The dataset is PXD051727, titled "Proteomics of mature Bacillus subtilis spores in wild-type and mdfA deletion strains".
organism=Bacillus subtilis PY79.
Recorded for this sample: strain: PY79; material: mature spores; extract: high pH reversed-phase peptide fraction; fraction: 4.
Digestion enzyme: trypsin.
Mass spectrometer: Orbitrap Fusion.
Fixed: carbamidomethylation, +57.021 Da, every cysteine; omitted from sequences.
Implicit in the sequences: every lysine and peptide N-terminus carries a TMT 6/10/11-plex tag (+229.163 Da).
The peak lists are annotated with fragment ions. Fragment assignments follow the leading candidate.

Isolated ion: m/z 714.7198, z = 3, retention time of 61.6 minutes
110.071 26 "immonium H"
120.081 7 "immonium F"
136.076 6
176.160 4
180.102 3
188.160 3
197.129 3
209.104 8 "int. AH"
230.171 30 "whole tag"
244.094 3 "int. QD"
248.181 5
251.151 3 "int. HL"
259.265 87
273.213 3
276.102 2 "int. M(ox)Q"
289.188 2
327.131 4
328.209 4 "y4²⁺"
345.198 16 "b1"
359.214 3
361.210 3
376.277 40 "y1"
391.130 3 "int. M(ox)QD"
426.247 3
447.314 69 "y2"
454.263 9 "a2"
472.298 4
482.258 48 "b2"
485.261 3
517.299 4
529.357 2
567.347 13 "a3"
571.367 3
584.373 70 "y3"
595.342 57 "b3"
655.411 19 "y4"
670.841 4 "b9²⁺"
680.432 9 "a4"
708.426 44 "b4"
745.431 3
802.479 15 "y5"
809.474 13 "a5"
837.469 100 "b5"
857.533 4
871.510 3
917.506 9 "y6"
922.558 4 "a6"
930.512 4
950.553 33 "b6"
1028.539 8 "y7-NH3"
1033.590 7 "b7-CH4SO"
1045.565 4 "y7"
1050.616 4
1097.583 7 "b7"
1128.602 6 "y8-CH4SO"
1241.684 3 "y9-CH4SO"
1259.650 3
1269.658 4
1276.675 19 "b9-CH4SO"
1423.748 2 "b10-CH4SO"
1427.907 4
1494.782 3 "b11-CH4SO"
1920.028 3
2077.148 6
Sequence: DHLLELM(ox)QDFAHAK (0.99)
Modifications: oxidation on M7; Chemical formula: C90[13C]8H154N22[15N]2O27S; Explained intensity: 80%; Bond coverage: 13 of 13; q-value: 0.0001; Species: Bacillus subtilis; Measured neutral mass: 2141.138 Da